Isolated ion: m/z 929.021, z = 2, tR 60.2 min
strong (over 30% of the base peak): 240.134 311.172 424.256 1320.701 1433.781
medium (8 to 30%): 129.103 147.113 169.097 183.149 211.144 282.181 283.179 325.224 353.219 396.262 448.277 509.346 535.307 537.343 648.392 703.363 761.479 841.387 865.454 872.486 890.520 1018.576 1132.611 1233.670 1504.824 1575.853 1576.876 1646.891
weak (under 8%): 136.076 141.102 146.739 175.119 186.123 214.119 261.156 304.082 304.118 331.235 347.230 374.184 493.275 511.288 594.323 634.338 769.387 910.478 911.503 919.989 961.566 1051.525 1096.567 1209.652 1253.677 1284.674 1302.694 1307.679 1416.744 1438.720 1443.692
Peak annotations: y1-H2O = 129.103, int PA-CO = 141.102, y1 = 147.113, int PA = 169.097, a2 = 183.149, b2 = 211.144, int AAA = 214.119, int PAA = 240.134, b3 = 282.181, int PAAA = 311.172, a4 = 325.224, y3 = 347.230, b4 = 353.219, a5 = 396.262, b5 = 424.256, y4 = 448.277, a6 = 509.346, int PAAAIS = 511.288, y5 = 535.307, b6 = 537.343, y6 = 648.392, y7 = 761.479, y18^2 = 872.486, y8 = 890.520, y9 = 961.566, y10 = 1018.576, b12 = 1096.567, y11 = 1132.611, b13 = 1209.652, y12 = 1233.670, y13-H2O = 1302.694, y13 = 1320.701, y14-NH3 = 1416.744, y14 = 1433.781, y15 = 1504.824, y16 = 1575.853, y17 = 1646.891
Match: IPAAAISTNGAELLSTSLK
Posterior probability: 99%
Alternatives: none close
Monoisotopic mass: 1856.0255 Da
Matched intensity: 82%
Bond coverage: 17 of 18

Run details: Taxon: Maribacter sp. MAR_2009_72. Sample details: strain: MAR_2009_72 (DSM 29384); material: cells; medium: HaHa_100V with 0.3 g/L casamino acids; treatment: galactose; dose: 2 g/L; time: harvest at OD600 0.25. The sample was digested using trypsin. Recorded with HCD fragmentation (instrument: Q Exactive HF).